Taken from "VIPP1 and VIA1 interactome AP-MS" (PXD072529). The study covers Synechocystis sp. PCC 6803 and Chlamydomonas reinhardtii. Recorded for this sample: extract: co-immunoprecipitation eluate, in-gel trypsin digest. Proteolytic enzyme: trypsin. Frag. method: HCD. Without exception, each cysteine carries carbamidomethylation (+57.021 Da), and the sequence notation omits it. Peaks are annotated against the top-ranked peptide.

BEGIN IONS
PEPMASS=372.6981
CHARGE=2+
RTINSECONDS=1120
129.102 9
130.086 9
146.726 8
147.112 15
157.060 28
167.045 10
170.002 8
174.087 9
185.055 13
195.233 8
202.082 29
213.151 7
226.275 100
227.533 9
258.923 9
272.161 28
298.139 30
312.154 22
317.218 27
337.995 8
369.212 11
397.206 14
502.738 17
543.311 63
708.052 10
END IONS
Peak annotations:
m/z 147.112: y1
m/z 317.218: y3
m/z 543.311: y5
m/z 272.161: y5^2+
m/z 202.082: b2
m/z 129.102: y1-H2O
m/z 130.086: y1-NH3
m/z 185.055: b2-NH3
m/z 174.087: a2
m/z 298.139: PEA internal
m/z 397.206: PEAV internal
Matches:
  SNPEAVK (75%)
Measured neutral mass: 743.382 Da